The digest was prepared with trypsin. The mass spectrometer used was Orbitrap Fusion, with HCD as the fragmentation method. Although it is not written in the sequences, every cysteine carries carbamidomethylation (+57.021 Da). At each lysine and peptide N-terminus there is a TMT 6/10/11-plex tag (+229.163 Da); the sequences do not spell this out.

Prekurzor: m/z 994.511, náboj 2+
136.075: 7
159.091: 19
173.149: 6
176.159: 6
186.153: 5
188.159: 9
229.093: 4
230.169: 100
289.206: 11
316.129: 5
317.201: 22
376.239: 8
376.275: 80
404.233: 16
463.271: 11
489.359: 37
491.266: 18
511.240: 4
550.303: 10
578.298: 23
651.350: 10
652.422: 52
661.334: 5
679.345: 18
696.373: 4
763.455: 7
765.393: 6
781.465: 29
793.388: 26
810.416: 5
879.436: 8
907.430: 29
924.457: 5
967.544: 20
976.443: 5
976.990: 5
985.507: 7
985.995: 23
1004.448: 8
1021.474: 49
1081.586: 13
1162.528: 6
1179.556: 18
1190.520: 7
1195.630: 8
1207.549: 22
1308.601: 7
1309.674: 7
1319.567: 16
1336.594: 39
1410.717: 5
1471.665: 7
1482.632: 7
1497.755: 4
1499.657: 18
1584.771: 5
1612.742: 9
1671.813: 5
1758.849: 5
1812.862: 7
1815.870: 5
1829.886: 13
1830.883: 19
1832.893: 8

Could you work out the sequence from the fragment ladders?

With a charge of 2+, the precursor at m/z 994.511 amounts to 1987.007 Da as a neutral molecule.

With water plus a proton (19.018) as the starting point, the y ladder from the C-terminus reads:
y1 376.275: +357.257 = K(+229.16)
y2 489.359: +113.084 = L/I
y3 652.422: +163.063 = Y
y4 781.465: +129.043 = E
y5 967.544: +186.079 = W
y6 1081.586: +114.042 = N
y7 1195.630: +114.044 = N
y8 1309.674: +114.044 = N
y9 1410.717: +101.043 = T
y10 1497.755: +87.038 = S
y11 1584.771: +87.016 = S
y12 1671.813: +87.042 = S
Delta mass, final y ion to intact peptide (MH+): 316.20 = S with the terminal +229.16

b ladder as read from the N-terminus, with a proton (1.007) as the base:
b1 317.201: +316.194 = S with the terminal +229.16
b2 404.233: +87.032 = S
b3 491.266: +87.033 = S
b4 578.298: +87.032 = S
b5 679.345: +101.047 = T
b6 793.388: +114.043 = N
b7 907.430: +114.042 = N
b8 1021.474: +114.044 = N
b9 1207.549: +186.075 = W
b10 1336.594: +129.045 = E
b11 1499.657: +163.063 = Y
b12 1612.742: +113.085 = L/I
Interval from the last b ion to the full peptide (MH+ less H2O): 357.26 = K(+229.16)

The peptide in the match is SSSSTNNNWEYIK, at 1987.005 Da by calculation. Telling L from I takes more than these masses.

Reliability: 99%
Fragment annotation: 136.075 immonium Y, 159.091 immonium W, 229.093 int. NN, 230.169 intact tag, 289.206 a1, 316.129 int. WE, 317.201 b1, 376.239 a2, 376.275 y1, 404.233 b2, 463.271 a3, 489.359 y2, 491.266 b3, 550.303 a4, 578.298 b4, 651.350 a5, 652.422 y3, 661.334 b5-H2O, 679.345 b5, 763.455 y4-H2O, 765.393 a6, 781.465 y4, 793.388 b6, 879.436 a7, 907.430 b7, 967.544 y5, 985.507 p-H2O++, 985.995 p-NH3++, 1004.448 b8-NH3, 1021.474 b8, 1081.586 y6, 1179.556 a9, 1190.520 b9-NH3, 1195.630 y7, 1207.549 b9, 1308.601 a10, 1309.674 y8, 1319.567 b10-NH3, 1336.594 b10, 1410.717 y9, 1471.665 a11, 1482.632 b11-NH3, 1497.755 y10, 1499.657 b11, 1584.771 y11, 1612.742 b12, 1671.813 y12